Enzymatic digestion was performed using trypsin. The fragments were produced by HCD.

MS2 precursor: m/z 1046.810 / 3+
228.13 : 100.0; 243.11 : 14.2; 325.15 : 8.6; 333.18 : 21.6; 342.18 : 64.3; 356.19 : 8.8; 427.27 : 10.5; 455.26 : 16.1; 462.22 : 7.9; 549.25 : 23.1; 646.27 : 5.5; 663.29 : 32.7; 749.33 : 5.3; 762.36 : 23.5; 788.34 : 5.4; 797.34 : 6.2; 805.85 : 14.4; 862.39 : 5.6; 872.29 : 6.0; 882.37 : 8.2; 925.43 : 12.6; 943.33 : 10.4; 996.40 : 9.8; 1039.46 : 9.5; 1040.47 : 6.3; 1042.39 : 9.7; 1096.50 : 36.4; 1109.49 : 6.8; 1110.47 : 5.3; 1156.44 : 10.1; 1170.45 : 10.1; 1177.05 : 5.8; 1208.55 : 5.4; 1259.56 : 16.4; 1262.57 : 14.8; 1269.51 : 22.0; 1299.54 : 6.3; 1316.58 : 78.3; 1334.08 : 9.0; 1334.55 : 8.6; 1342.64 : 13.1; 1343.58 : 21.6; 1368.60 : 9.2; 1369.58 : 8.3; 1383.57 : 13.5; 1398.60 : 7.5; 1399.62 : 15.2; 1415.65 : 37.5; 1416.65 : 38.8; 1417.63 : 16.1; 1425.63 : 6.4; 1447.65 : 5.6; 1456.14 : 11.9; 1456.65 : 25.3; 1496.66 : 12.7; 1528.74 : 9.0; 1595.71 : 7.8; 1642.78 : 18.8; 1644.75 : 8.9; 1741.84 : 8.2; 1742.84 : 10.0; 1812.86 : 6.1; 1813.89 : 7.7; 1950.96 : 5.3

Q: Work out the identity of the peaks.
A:
m/z 228.13: b2
m/z 243.11: internal QN
m/z 325.15: b3-NH3
m/z 333.18: y3
m/z 342.18: b3
m/z 356.19: internal QNL
m/z 427.27: a4
m/z 455.26: b4
m/z 462.22: y4
m/z 549.25: y5
m/z 646.27: y6-NH3
m/z 663.29: y6
m/z 762.36: y7
m/z 797.34: b15-NH3++
m/z 805.85: b15++
m/z 862.39: b16++
m/z 925.43: y8
m/z 1096.50: y10
m/z 1259.56: y11
m/z 1262.57: y24++
m/z 1316.58: y12
m/z 1334.08: y25-NH3++
m/z 1415.65: y13
m/z 1416.65: y13 isotope
m/z 1447.65: y27-NH3++
m/z 1456.14: y27++
m/z 1456.65: y27++ isotope
m/z 1496.66: b14
m/z 1528.74: y14
m/z 1642.78: y15
m/z 1741.84: y16
m/z 1742.84: y16 isotope

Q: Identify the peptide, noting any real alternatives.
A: VQNLC(cam)GDDTADHAVNIVGYGNYVNSEGEK
Confidence in the match: 0.99
Lower-ranked matches: -

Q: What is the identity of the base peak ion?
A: The signal at m/z 228.13 corresponds to b2, namely the first 2 residues (VQ), charge 1+.

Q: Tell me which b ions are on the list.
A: b2, b3, b4, b14, b15 and b16.